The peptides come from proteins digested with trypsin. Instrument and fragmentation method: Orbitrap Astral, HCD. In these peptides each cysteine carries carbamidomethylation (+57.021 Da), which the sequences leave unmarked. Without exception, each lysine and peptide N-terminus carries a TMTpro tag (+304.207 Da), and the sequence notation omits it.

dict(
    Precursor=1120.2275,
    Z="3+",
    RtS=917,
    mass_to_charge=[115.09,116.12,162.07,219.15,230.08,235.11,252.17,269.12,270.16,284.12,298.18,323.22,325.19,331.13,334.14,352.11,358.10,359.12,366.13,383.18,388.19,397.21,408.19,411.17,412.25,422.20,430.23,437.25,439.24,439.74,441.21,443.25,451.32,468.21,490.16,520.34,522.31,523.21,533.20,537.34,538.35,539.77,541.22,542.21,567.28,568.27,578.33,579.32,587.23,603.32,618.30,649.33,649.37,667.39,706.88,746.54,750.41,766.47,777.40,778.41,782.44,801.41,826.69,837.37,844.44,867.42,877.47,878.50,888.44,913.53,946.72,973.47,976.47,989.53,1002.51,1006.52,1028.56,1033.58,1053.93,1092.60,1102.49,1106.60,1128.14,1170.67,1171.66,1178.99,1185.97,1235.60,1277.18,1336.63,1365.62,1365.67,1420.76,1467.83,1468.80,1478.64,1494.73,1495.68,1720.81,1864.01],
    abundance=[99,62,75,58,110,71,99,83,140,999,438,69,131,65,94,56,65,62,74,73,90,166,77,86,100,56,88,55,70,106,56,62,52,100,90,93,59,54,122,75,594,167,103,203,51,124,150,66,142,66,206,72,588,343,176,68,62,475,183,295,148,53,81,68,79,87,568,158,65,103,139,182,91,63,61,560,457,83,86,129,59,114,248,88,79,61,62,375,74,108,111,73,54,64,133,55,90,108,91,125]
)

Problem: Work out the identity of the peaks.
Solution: {"451.32": "y1 +K", "538.35": "y2 +S", "667.39": "y3 +E", "766.47": "y4 +V", "913.53": "y5 +F", "1028.56": "y6 +D", "1467.83": "y11", "1864.01": "y15", "578.33": "b2 +CI", "649.37": "b3 +A", "778.41": "b4 +E", "877.47": "b5 +V", "1006.52": "b6 +E", "1235.60": "b8 +ND", "1495.68": "b10 +EM", "520.34": "y2-H2O", "325.19": "y3-H2O(2+)", "782.44": "y12-NH3(2+)", "989.53": "y16-NH3(2+)", "1478.64": "b10-NH3", "437.25": "a1", "750.41": "a4", "284.12": "internal-PAD", "298.18": "internal-LPS", "334.14": "internal-ADF", "359.12": "internal-END", "397.21": "internal-PADL", "490.16": "internal-NDEM"}

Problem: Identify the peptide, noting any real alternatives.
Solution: CIAEVENDEMPADLPSLAADFVESK [99%]

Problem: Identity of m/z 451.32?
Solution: What appears at m/z 451.32 is y1, namely the last residue (K), charge 1+.